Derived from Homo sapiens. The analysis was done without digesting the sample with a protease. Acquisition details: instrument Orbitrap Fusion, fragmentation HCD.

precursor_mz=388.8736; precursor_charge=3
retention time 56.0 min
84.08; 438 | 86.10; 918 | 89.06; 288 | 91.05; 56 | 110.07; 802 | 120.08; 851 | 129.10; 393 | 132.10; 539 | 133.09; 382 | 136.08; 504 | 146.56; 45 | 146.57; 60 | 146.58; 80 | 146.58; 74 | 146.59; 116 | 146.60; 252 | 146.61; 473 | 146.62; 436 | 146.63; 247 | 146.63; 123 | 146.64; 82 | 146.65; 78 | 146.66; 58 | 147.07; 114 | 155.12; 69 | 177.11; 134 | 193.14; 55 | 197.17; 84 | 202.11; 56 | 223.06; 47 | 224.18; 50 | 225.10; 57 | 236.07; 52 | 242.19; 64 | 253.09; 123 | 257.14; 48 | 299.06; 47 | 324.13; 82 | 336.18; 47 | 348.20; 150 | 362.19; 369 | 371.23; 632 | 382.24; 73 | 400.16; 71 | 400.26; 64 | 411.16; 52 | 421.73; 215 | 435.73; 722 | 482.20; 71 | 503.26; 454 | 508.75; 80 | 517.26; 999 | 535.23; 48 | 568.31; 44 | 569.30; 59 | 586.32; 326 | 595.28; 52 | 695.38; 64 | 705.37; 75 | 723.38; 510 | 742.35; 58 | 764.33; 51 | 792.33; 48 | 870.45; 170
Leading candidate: KLASADHFYL
Probability correct: 0.99
Runners-up: none close
Calculated mass: 1163.5975 Da | Mass error: +1.3 ppm | Matched intensity: 58% | Bond coverage: 6 of 9 | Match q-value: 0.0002 | Source protein: Inverted formin-2 (INF2, Q27J81)
Annotated peaks:
b9++	517.26
immonium L/I	86.10
immonium F	120.08
immonium H	110.07
b8++	435.73
y1	132.10
b7	723.38
immonium Y	136.08
immonium K-NH3	84.08
b7++	362.19
b6	586.32
b8	870.45
int. DH	253.09
int. ADH	324.13
b9-NH3++	508.75
b7-H2O	705.37
b4-H2O	382.24
int. DHF	400.16
b2	242.19
a7	695.38
b4	400.26
b6-NH3	569.30
int. DH-CO	225.10
int. SADH	411.16
b2-H2O	224.18
b6-H2O	568.31